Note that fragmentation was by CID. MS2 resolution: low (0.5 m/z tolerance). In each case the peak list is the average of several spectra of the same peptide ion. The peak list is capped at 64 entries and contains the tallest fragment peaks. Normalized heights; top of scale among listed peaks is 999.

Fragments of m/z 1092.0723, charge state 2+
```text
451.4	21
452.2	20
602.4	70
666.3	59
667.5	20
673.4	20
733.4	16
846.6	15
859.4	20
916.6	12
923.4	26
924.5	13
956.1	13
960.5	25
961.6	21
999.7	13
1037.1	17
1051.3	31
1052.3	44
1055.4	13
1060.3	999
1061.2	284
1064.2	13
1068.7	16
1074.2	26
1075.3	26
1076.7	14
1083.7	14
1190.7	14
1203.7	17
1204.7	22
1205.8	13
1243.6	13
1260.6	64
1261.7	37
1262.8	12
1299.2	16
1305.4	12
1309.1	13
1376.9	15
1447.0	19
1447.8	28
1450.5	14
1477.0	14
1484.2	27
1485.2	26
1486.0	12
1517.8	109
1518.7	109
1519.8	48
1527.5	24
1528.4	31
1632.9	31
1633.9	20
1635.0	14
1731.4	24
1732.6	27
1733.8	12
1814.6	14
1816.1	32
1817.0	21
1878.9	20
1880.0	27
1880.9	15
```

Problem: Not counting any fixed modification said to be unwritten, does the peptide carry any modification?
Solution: Yes. Present: an iTRAQ 8-plex tag on the N-terminus and oxidation on M1.

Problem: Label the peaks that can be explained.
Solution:
733.4 y6
960.5 y8 +NL
602.4 y10^2 +GW
1260.6 y11 +G
1517.8 y13 +AW
1632.9 y14 +D
452.2 b1 +[iTRAQ8plex]-M[Oxidation]
666.3 b3 +VD
923.4 b5 +AW
1878.9 b14-17
924.5 b5+i
1261.7 y11+i
1518.7 y13+i
1633.9 y14+i
1880.0 b14-17+i

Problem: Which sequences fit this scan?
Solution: [iTRAQ8plex]-M[Oxidation]VDAWGGWNLFQGLLR
Est. probability: 0.99

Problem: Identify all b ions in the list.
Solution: b1, b3 and b5.